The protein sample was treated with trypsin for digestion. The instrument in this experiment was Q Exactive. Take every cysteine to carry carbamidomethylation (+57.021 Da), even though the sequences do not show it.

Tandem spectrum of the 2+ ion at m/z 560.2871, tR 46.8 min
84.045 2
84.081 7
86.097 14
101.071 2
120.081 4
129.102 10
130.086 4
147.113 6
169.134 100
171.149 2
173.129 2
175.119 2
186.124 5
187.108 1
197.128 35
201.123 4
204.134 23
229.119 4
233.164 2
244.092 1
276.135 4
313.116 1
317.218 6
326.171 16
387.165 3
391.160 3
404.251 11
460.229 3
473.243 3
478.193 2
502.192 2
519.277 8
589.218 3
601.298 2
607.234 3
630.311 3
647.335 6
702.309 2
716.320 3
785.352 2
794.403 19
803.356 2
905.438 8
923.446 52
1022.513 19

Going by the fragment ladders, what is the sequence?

The precursor's neutral mass is 1118.560 Da, given m/z 560.2871 and charge 2+.

The y-ion series, read from the C-terminus, with a start of 19.018 (water plus a proton):
y1 147.113: +128.095 = K
y2 204.134: +57.021 = G
y3 317.218: +113.084 = L/I
y4 404.251: +87.033 = S
y5 519.277: +115.026 = D
y6 647.335: +128.058 = Q
y7 794.403: +147.068 = F
y8 923.446: +129.043 = E
y9 1022.513: +99.067 = V
Delta mass, final y ion to intact peptide (MH+): 97.05 = P

From the N-terminus, the b series, with one proton (1.007) as its origin:
b2 197.128: +196.121 = a gap that could be P + V
b3 326.171: +129.043 = E
b4 473.243: +147.072 = F
b5 601.298: +128.055 = Q
b6 716.320: +115.022 = D
b7 803.356: +87.036 = S
MH+ - H2O - last b ion: 298.20 = a gap that this step does not resolve

Matched to PVEFQDSIGK, 1118.561 Da calc. Caveat: nothing in these steps tells L from I.

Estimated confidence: 99%
Fragment assignments: {"84.05": "immonium E-H2O", "84.08": "immonium K-NH3", "86.10": "immonium L/I", "101.07": "immonium Q", "120.08": "immonium F", "129.10": "y1-H2O", "130.09": "y1-NH3", "147.11": "y1", "169.13": "a2", "173.13": "int SI-CO", "186.12": "y2-H2O", "187.11": "y2-NH3", "197.13": "b2", "201.12": "int SI", "204.13": "y2", "229.12": "int VE", "244.09": "int QD", "276.14": "int FQ", "317.22": "y3", "326.17": "b3", "391.16": "int FQD", "404.25": "y4", "473.24": "b4", "478.19": "int FQDS", "519.28": "y5", "601.30": "b5", "630.31": "y6-NH3", "647.34": "y6", "716.32": "b6", "785.35": "b7-H2O", "794.40": "y7", "803.36": "b7", "905.44": "y8-H2O", "923.45": "y8", "1022.51": "y9"}